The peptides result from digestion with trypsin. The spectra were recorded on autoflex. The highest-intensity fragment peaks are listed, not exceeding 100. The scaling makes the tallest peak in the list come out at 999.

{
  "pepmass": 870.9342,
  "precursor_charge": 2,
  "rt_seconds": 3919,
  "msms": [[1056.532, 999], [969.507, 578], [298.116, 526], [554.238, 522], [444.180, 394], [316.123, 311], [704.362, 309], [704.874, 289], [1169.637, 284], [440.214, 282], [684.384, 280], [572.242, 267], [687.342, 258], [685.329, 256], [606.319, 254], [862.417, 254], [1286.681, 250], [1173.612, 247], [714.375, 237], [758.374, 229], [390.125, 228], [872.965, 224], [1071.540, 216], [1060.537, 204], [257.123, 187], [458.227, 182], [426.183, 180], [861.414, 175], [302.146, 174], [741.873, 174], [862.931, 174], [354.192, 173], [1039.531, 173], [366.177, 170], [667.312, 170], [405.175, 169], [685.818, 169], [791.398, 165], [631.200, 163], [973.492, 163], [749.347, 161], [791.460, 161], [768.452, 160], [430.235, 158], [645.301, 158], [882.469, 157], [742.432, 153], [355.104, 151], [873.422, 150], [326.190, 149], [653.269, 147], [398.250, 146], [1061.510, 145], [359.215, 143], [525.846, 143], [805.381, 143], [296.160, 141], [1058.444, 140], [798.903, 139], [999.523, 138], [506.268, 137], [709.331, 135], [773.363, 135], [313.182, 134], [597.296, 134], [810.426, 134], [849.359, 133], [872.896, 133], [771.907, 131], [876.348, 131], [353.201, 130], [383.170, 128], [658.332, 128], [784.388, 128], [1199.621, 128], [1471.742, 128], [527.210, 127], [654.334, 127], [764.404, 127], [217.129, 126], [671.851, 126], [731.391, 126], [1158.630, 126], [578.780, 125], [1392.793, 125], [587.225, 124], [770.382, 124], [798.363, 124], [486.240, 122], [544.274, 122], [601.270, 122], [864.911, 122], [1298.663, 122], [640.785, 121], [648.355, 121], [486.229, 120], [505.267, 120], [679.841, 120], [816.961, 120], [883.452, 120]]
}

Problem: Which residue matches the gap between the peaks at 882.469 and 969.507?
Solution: The step is 87.038; serine (S) has residue mass 87.032 and matches it.

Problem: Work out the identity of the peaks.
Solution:
y4 505.27
y5 +T 606.32
y7 +LY 882.47
y8 +S 969.51
y9 +S 1056.53
y10 +I 1169.64
b2 +EW 316.12
b3 +Q 444.18
b4 +Q 572.24
b5 +I 685.33
y12-18^2 704.36
b2-18 298.12
b3-18 426.18
b4-18 554.24
b5-18 667.31
precursor-17^2 862.42

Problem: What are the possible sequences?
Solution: EWQQISSLYTFNPK
How sure: 0.99
Also possible: n/a

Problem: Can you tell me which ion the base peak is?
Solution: Peak m/z 1056.532 -> y9: the last 9 residues (SSLYTFNPK), charge 1+.

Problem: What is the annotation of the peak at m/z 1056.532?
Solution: m/z: 1056.532 | Ion: y9 | Description: the last 9 residues (SSLYTFNPK), charge 1+

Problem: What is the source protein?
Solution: Calcium homeostasis modulator protein 6 (CALHM6, Q5R3K3), residues 256 to 269.

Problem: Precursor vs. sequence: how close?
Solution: The calculated m/z equals 870.9332; accordingly, the error equals +1.1 ppm.